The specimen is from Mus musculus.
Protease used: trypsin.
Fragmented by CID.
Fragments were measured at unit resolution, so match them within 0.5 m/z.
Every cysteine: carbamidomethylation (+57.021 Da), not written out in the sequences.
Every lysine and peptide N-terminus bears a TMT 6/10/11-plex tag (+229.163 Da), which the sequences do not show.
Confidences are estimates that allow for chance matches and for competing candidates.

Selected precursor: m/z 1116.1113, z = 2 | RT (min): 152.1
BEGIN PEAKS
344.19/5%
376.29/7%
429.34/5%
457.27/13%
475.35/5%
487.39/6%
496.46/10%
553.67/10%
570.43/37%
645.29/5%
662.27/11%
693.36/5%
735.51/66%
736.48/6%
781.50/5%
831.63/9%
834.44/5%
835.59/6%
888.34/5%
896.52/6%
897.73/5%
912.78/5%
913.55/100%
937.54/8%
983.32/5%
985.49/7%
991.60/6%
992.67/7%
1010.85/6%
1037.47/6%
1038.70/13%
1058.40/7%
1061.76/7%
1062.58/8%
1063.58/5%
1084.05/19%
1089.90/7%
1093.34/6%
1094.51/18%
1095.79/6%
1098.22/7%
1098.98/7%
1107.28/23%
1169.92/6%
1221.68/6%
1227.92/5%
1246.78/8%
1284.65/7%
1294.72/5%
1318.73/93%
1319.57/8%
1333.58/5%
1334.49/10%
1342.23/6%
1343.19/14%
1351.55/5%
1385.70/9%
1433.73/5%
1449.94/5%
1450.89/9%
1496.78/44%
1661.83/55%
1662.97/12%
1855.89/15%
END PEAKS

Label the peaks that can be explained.
376.29: y(1)
475.35: y(2)
735.51: y(4)
937.54: y(6)
1221.68: y(9)
1318.73: y(10)
1433.73: y(11)
1661.83: y(13)
831.63: y(13)^2+
344.19: b(1)
457.27: b(2)
570.43: b(3)
913.55: b(6)
1294.72: b(10)
1496.78: b(12)
1855.89: b(15)
781.50: b(5)-17
896.52: b(6)-17
992.67: b(7)-18
429.34: a(2)
1107.28: precursor-18^2+
736.48: y(4) 13C
1319.57: y(10) 13C
1662.97: y(13) 13C

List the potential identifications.
NLIPMDPNGLSDPYVK - confident

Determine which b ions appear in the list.
b1, b2, b3, b6, b10, b12 and b15.

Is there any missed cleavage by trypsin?
No.